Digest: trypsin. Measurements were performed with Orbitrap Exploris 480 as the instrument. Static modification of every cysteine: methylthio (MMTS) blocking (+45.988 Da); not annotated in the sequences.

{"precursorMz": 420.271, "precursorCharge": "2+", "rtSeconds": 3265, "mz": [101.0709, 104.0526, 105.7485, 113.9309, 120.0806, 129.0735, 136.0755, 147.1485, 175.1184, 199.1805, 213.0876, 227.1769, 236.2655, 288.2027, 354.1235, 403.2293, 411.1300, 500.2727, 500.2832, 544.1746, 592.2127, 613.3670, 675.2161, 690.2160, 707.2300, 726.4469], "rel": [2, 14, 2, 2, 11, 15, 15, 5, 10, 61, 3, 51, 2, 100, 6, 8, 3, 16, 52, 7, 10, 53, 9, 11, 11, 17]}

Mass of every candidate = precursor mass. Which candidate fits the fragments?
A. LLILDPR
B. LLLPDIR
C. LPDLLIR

Answer: B
Matched b and y ions by option: 5 for A, 7 for B and 3 for C.

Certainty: 0.99
Fragment ions: y1 = 175.1184; a2 = 199.1805; int PD = 213.0876; b2 = 227.1769; y2 = 288.2027; y3 = 403.2293; y4 = 500.2832; y5 = 613.3670; y6 = 726.4469